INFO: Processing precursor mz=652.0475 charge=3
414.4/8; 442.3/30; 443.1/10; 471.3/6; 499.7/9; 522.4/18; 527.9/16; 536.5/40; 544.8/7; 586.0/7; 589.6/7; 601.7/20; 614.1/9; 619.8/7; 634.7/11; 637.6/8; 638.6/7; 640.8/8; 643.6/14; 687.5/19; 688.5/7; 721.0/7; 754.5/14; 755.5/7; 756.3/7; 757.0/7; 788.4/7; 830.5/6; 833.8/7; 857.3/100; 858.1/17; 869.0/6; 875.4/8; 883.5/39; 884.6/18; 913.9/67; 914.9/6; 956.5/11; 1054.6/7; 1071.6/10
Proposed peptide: KISNIRDMLPVLEQVAK
Confidence: confident
Formula: C86H152N24O25S
Explained intensity: 59%
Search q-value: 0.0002
Taxon: Acidithiobacillus caldus
Precursor neutral mass: 1953.121 Da
Interpreted peaks: {"b7 2+": 414.4, "y8 2+": 442.3, "b9 2+": 536.5, "b11 2+": 634.7, "y6": 687.5, "y6 13C": 688.5, "y15 2+": 857.3, "b15 2+": 869.0, "y8": 883.5, "y8 13C": 884.6, "y16 2+": 913.9, "b9-NH3": 1054.6, "b9": 1071.6}

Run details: organism=Acidithiobacillus caldus. The peptides result from digestion with trypsin. Peptides were fragmented with CID and the spectra were recorded on LTQ Orbitrap Elite. The fragment scans are low resolution (about ±0.5 m/z).